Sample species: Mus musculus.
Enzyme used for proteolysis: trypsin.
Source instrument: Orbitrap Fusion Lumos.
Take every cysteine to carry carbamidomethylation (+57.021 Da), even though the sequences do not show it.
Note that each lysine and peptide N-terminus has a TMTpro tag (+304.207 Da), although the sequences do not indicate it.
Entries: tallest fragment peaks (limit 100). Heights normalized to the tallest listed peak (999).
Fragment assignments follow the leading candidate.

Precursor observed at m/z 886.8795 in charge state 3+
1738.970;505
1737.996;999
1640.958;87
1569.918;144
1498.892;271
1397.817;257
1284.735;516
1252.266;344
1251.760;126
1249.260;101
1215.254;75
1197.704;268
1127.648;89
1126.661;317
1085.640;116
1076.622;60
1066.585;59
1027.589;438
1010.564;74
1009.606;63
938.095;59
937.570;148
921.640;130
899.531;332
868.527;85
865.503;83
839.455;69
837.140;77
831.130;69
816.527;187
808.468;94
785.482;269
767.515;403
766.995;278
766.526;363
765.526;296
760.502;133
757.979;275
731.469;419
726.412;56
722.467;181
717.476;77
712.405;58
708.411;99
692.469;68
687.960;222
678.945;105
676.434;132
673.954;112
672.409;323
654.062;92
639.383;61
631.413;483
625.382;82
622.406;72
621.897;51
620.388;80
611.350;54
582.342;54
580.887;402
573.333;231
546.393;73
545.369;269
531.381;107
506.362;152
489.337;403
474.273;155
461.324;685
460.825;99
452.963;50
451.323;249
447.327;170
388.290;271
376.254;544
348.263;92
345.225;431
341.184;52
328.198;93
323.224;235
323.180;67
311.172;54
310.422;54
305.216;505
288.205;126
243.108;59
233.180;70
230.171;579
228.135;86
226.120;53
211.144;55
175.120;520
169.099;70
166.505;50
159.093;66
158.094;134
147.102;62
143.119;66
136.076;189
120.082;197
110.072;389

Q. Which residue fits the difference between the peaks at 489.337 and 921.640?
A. Spacing 432.303 -> lysine (K) with a TMTpro tag, residue mass 432.302.

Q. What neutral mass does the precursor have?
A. By the relation M = (m/z − 1.00728) × 3, M is 2657.617 Da.

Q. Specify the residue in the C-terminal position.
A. R, that is, arginine.

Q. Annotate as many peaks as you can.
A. 175.12 y1 +R, 288.21 y2 +L, 345.23 y3 +G, 474.27 y4 +E, 573.33 y5 +V, 672.41 y6 +V, 785.48 y7 +L, 899.53 y8 +N, 1027.59 y9 +Q, 1126.66 y10 +V, 1197.70 y11 +A, 1284.74 y12 +S, 1397.82 y13 +L, 1569.92 y15 +AT, 1640.96 y16 +A, 1738.00 y17 +P, 1085.64 y18++ +K, 376.25 b1 +A, 489.34 b2 +L, 921.64 b3 +K, 461.32 b3++, 545.37 b5++ +PA, 580.89 b6++ +A, 631.41 b7++ +T, 687.96 b8++ +L, 731.47 b9++ +S, 767.00 b10++ +A, 816.53 b11++ +V, 937.57 b13++ +QN, 158.09 y1-NH3, 328.20 y3-NH3, 1010.56 y9-NH3, 622.41 b7-H2O++, 678.95 b8-H2O++, 722.47 b9-H2O++, 757.98 b10-H2O++, 348.26 a1, 169.10 internal PA, 228.14 internal VQ, 243.11 internal QN, 341.18 internal PAAT, 546.39 internal LK, 305.22 intact tag

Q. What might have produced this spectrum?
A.
* ALKPAATLSAVQNLVVEGLR (confidence 99%)

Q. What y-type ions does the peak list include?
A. y1, y2, y3, y4, y5, y6, y7, y8, y9, y10, y11, y12, y13, y15, y16, y17 and y18.

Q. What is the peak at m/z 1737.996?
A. Peak at m/z 1737.996, assigned y17: the last 17 residues (PAATLSAVQNLVVEGLR), charge 1+.

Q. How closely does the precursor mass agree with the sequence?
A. theoretical_mz=886.8769; error=+2.9 ppm.